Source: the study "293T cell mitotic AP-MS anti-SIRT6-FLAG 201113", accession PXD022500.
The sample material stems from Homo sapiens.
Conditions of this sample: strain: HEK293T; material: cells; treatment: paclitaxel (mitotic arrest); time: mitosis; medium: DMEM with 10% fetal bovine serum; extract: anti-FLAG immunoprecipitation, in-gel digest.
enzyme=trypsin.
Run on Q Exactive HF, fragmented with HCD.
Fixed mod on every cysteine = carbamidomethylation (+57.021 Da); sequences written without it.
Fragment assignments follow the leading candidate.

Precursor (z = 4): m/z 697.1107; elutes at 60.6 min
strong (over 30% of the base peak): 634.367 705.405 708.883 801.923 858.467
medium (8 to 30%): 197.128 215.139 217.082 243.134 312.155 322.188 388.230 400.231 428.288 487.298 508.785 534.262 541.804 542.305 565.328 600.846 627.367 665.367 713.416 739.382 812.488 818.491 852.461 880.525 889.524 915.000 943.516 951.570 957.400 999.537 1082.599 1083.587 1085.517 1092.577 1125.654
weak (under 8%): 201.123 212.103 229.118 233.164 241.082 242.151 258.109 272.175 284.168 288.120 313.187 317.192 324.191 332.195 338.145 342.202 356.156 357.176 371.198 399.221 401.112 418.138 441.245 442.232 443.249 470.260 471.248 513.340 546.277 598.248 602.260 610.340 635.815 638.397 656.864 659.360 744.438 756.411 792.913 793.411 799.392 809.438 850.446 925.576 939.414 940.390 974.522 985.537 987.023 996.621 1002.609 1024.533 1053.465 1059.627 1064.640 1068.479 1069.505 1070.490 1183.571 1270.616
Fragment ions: 400.231 y3 +PQR | 627.367 y5 +AR | 756.411 y6 +E | 508.785 y8 2+ +FL | 565.328 y9 2+ +I | 600.846 y10 2+ +A | 665.367 y11 2+ +E | 708.883 y12 2+ +S | 801.923 y13 2+ +W | 858.467 y14 2+ +L | 915.000 y15 2+ +I | 610.340 y15 3+ | 943.516 y16 2+ +G | 987.023 y17 2+ +S | 1092.577 y19 2+ +PN | 313.187 b3 +ALQ | 442.232 b4 +E | 602.260 b5 +C | 957.400 b9 | 1070.490 b10 +I | 1183.571 b11 +L | 739.382 y6-NH3 | 852.461 y7-NH3 | 999.537 y8-NH3 | 792.913 y13-H2O 2+ | 793.411 y13-NH3 2+ | 1083.587 y19-H2O 2+ | 940.390 b9-NH3 | 1053.465 b10-NH3 | 212.103 int. PN | 215.139 int. LE-CO | 217.082 int. SE | 242.151 int. LQ | 243.134 int. LE | 258.109 int. QE | 288.120 int. SEA | 332.195 int. AIF | 356.156 int. PNSG | 418.138 int. QEC
First choice: ALQECPNSGILWSEAIFLEARPQR
Certainty: high, 99%
Also possible: -
Monoisotopic mass: 2784.4017 Da
Cleavages seen: 16 of 23
Source protein: Pre-mRNA-processing factor 6 (PRPF6, O94906)
Protein positions: 803-826
Organism: Homo sapiens
Precursor neutral mass: 2784.414 Da